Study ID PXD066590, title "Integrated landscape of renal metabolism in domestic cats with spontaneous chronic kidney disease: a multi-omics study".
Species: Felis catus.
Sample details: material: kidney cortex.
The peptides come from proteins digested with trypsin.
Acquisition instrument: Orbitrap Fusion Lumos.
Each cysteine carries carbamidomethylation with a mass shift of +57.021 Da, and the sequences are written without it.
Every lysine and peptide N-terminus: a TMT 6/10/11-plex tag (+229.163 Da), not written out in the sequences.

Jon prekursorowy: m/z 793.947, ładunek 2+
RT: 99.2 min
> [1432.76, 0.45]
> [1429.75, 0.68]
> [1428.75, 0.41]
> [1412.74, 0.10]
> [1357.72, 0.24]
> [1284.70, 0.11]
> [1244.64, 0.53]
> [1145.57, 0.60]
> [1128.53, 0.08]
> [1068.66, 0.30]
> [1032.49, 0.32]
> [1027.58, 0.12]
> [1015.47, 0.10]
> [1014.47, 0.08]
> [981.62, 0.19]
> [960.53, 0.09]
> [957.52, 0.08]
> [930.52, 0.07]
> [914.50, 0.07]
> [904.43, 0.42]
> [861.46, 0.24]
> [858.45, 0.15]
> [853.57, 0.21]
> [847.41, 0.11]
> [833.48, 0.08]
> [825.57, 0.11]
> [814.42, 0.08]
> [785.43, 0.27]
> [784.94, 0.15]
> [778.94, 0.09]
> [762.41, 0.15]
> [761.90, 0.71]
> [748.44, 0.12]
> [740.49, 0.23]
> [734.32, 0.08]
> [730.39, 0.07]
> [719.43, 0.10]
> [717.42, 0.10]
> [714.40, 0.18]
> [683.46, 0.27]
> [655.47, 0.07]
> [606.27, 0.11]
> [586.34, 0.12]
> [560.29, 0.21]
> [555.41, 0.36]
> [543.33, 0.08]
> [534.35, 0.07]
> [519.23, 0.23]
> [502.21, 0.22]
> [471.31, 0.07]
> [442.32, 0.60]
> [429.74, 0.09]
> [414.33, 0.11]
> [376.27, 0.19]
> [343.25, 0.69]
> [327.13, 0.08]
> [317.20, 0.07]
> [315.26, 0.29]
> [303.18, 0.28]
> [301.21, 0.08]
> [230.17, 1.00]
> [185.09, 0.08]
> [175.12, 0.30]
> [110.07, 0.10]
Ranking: {"LVLQGLQSPSCR": 0.99}
Explained intensity: 57%
Bonds covered: 9 of 11
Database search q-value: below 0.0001
Protein match: Ribonuclease inhibitor (RNH1, A0ABI7W5Q9)
Position in protein: 113-124
Taxon: Felis catus
Order taken from the database: P9-C11
Annotated peaks:
m/z 230.17: intact tag
m/z 343.25: b1
m/z 1145.57: y10
m/z 442.32: b2
m/z 1244.64: y11
m/z 904.43: y8
m/z 555.41: b3
m/z 1032.49: y9
m/z 175.12: y1
m/z 1068.66: b8
m/z 315.26: a1
m/z 785.43: p-NH3(2+)
m/z 683.46: b4
m/z 740.49: b5
m/z 519.23: y4
m/z 502.21: y4-NH3
m/z 853.57: b6
m/z 981.62: b7
m/z 784.94: p-H2O(2+)
m/z 414.33: a2
m/z 825.57: a6
m/z 847.41: y7
m/z 606.27: y5
m/z 1015.47: y9-NH3
m/z 185.09: internal SP
m/z 734.32: y6
m/z 1014.47: y9-H2O
m/z 655.47: a4